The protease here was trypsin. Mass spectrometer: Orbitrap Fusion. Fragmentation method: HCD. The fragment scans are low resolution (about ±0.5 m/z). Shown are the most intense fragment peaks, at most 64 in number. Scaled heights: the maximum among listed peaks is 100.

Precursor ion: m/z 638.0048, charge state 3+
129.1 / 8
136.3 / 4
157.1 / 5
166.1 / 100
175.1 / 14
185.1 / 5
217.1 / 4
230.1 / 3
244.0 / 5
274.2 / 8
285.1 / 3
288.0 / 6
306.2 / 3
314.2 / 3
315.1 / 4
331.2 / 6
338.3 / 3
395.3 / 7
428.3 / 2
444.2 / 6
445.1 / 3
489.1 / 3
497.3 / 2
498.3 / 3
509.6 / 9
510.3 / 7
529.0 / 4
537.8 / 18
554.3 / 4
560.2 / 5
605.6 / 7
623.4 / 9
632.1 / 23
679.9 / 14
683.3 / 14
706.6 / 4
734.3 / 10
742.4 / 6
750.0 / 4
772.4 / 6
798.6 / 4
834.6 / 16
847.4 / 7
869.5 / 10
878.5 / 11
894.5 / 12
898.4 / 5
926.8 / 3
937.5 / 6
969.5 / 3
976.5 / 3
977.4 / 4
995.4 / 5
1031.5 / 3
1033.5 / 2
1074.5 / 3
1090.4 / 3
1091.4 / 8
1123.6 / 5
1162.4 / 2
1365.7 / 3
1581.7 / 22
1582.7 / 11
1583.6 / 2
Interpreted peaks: 175.1 is y1, 331.2 is y2, 166.1 is y2++, 274.2 is y4++, 395.3 is y6++, 509.6 is y8++, 679.9 is y12++, 285.1 is b4, 554.3 is b6, 306.2 is b7++, 894.5 is b10, 995.4 is b11, 498.3 is b11++, 1123.6 is b12, 1365.7 is b14, 683.3 is b14++, 734.3 is b15++, 1581.7 is b16, 869.5 is b17++, 157.1 is y1-H2O, 314.2 is y2-NH3, 428.3 is y3-H2O, 772.4 is y6-NH3, 977.4 is b11-H2O, 632.1 is precursor-H2O+++, 1582.7 is b16 isotope
Peptide: GGIGLRGPGETQLETDRR
Reliability: firm
Mods: none; Molecular formula: C78H134N28O28; Theoretical neutral mass: 1910.9922 Da; Share of listed intensity explained: 60%; Cleavages seen: 10 of 17; Precursor neutral mass: 1910.993 Da; Order not fixed by the main ion series: G1-G4, L5-R6, P8-E10, L13-E14